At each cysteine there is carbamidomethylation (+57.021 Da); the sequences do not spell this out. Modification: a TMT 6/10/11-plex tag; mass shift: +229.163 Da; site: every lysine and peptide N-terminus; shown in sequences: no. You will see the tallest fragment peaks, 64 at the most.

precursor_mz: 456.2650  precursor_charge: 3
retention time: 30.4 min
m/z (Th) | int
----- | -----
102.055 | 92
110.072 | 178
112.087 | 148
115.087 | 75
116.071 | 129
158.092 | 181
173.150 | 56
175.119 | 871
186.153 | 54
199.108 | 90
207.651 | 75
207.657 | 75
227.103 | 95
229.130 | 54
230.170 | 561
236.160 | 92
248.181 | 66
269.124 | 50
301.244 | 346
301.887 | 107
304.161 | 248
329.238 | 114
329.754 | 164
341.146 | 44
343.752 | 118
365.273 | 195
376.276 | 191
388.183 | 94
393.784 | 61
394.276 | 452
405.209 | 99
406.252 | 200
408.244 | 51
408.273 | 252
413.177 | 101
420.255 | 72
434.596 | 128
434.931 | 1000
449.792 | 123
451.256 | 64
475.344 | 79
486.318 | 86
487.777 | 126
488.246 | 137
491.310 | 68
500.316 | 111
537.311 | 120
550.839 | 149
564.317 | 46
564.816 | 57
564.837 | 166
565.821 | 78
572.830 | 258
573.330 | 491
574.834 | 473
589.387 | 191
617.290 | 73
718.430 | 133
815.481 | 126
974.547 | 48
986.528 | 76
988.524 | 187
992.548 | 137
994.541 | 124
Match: VKEM[Oxidation]TER (99%)
Precursor mass error: +2.9 ppm
Share of listed intensity explained: 41%
Bonds covered: 6 of 6
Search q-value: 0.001
Observed mass: 1365.773 Da
Order taken from the database: none
Peaks accounted for: imm E at 102.055, imm R-NH3 at 112.087, y1-NH3 at 158.092, y1 at 175.119, tag ion at 230.170, a1 at 301.244, y2 at 304.161, b1 at 329.238, y5^2 at 341.146, b2^2 at 343.752, y3-NH3 at 388.183, y3 at 405.209, b3^2 at 408.273, parent-CH4SO^3 at 434.931, y4-CH4SO at 488.246, y5-CH4SO at 617.290, y6-CH4SO at 974.547

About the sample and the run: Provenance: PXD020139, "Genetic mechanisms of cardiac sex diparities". The sample was obtained from Mus musculus. Sample conditions: material: heart; mixed conditions: sexes and strains or genotypes in one TMT set; fraction: 3. The proteins were cleaved with trypsin. Mass spectrometer: Q Exactive HF. Fragmentation method: HCD.